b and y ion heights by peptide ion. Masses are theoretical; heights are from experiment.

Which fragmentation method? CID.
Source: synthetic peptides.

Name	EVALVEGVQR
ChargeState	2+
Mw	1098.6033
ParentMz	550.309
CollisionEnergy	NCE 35
         m/z    INTENSITY        label
--------------------------------------
     175.119            2           y1
     229.118            6           b2
     300.155            8           b3
     303.178           12           y2
     344.193            1         y6^2
     400.735            4         y7^2
     402.246            5           y3
     413.239           16           b4
     436.253            9         y8^2
     459.267           44           y4
     485.788            1         y9^2
     512.308           24           b5
     588.310          100           y5
     641.350           13           b6
     687.378           79           y6
     698.372            2           b7
     797.440            5           b8
     800.462           13           y7
     871.500           22           y8
     925.499            4           b9
     970.568            1           y9
//

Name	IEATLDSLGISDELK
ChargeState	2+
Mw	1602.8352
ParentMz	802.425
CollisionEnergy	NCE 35
         m/z    INTENSITY        label
--------------------------------------
     243.134            5           b2
     260.197            3           y2
     314.171            5           b3
     381.206            1         y7^2
     389.239            3           y3
     415.219            5           b4
     504.266           17           y4
     528.303           12           b5
     591.298           70           y5
     643.330           13           b6
     681.362            9        y13^2
     704.383           14           y6
     730.362            9           b7
     745.883            2        y14^2
     761.404          100           y7
     843.446           21           b8
     874.488           20           y8
     900.467           11           b9
     961.520           35           y9
    1013.551           27          b10
    1076.547           70          y10
    1100.583            6          b11
    1189.631           24          y11
    1215.610            5          b12
    1290.679           19          y12
    1344.653            6          b13
    1361.716           29          y13
    1457.737           10          b14
    1490.758            1          y14
//

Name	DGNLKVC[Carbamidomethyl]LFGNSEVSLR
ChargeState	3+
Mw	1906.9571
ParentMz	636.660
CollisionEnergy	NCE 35
         m/z    INTENSITY        label
--------------------------------------
     188.121            1         y3^2
     287.099            8           b3
     288.203           41           y2
     302.177            1         y5^2
     314.177            2         b6^2
     345.693            4         y6^2
     375.235           37           y3
     394.192           13         b7^2
     400.183            6           b4
     402.714            6         y7^2
     431.225            7         y8^2
     450.734           17         b8^2
     474.303           38           y4
     504.759           14         y9^2
     524.268           42         b9^2
     528.278           12           b5
     552.779           19        b10^2
     561.301           16        y10^2
     603.346           40           y5
     609.800           33        b11^2
     627.346           24           b6
     641.316            1        y11^2
     653.316           30        b12^2
     690.378          100           y6
     690.851          100        y12^2
     717.838           46        b13^2
     754.898           14        y13^2
     767.372           35        b14^2
     787.377           23           b7
     804.421           22           y7
     810.888           34        b15^2
     811.440           29        y14^2
     861.442           42           y8
     867.430           11        b16^2
     868.462            6        y15^2
     900.461           45           b8
    1008.511            9           y9
    1047.529           12           b9
    1104.551            6          b10
    1121.595            2          y10
    1218.594            2          b11
    1281.626            1          y11
    1620.769            1          b15
//

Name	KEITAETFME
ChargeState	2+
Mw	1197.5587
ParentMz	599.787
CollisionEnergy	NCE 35
         m/z    INTENSITY        label
--------------------------------------
     258.145            4           b2
     272.160            5         b5^2
     279.101           23           y2
     371.229           11           b3
     387.206            2         b7^2
     426.169           10           y3
     460.740            5         b8^2
     472.277           10           b4
     526.260           57         b9^2
     527.217           70           y4
     543.314           22           b5
     656.260           12           y5
     672.356           27           b6
     727.297            8           y6
     773.404           15           b7
     828.344           10           y7
     920.472           46           b8
     941.428            3           y8
    1051.513          100           b9
    1070.471            2           y9
//

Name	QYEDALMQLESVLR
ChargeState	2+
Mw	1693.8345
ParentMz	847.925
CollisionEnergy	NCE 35
         m/z    INTENSITY        label
--------------------------------------
     288.203           10           y2
     292.129            3           b2
     387.271            7           y3
     421.172            4           b3
     474.303           48           y4
     488.268            1         y8^2
     536.199            3           b4
     580.329            1        y10^2
     603.346           41           y5
     607.236            7           b5
     702.364            7        y12^2
     716.430           46           y6
     720.320           16           b6
     783.895            3        y13^2
     844.489            1           y7
     851.360            1           b7
     975.529          100           y8
     979.419           10           b8
    1088.613           41           y9
    1092.503           11           b9
    1159.650           19          y10
    1221.546           18          b10
    1274.677           16          y11
    1308.578            3          b11
    1403.720           17          y12
    1407.646            4          b12
    1520.730            6          b13
    1566.783            1          y13
//

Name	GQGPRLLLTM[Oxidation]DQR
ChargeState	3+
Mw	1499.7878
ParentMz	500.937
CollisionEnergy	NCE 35
         m/z    INTENSITY        label
--------------------------------------
     152.092            2         y2^2
     175.119            2           y1
     186.087           10           b2
     209.606            1         y3^2
     243.109            2           b3
     283.124            3         y4^2
     303.178           34           y2
     305.177            1         b6^2
     333.647           22         y5^2
     340.162            2           b4
     361.719           10         b7^2
     390.189           12         y6^2
     418.204           25           y3
     418.261           25         b8^2
     446.731            3         y7^2
     468.785           10         b9^2
     496.263            1           b5
     503.273            1         y8^2
     542.303            4        b10^2
     565.240           17           y4
     581.324            1         y9^2
     599.816           10        b11^2
     609.347            3           b6
     629.850           16        y10^2
     658.361          100        y11^2
     663.845            5        b12^2
     666.288           30           y5
     722.390           10        y12^2
     722.431           10           b7
     779.372           13           y6
     835.515           10           b8
     892.456            1           y7
     936.562            1           b9
    1005.540            1           y8
//